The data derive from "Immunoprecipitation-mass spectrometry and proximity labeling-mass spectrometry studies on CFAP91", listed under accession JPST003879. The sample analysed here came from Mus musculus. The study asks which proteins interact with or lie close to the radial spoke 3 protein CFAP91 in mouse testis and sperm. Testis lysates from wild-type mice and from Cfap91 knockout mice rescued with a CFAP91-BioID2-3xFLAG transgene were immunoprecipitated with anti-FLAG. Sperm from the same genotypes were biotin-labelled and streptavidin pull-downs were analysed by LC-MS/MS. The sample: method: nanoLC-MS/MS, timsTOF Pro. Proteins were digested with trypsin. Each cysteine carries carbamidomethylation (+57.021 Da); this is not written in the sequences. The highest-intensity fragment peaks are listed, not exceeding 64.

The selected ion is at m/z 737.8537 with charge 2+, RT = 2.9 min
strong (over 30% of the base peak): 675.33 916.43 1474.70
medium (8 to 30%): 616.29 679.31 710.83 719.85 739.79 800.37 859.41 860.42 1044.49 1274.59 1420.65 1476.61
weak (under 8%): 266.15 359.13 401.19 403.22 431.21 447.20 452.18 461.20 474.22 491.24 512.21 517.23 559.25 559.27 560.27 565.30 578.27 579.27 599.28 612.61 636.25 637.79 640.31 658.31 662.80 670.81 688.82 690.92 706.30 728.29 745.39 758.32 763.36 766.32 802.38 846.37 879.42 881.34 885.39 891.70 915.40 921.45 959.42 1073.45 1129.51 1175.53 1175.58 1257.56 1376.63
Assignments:
491.24  y4
578.27  y5 +S
675.33  y6 +P
859.41  y8 +PS
916.43  y9 +G
1044.49  y10 +Q
1274.59  y12 +TE
637.79  y12++
431.21  b4
559.27  b5 +Q
616.29  b6 +G
800.37  b8 +PS
474.22  y4-NH3
560.27  y5-H2O
658.31  y6-NH3
1257.56  y12-NH3
679.31  y13-H2O++
879.42  b9-H2O
1474.70  parent
Top candidate: VTTEQGPSPSTNEK, almost certain, 99%
Mods: none
Chemical formula: C60H99N17O26
Precursor mass error: -1.3 ppm
Matched intensity: 55%
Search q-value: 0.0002
Source protein: Axonemal dynein light chain domain-containing protein 1 (Axdnd1, Q3UZ57)
Location: 944-957
Precursor neutral mass: 1473.693 Da
Residues the ladder does not order: V1-T2, T3-E4, P7-S8, T11-K14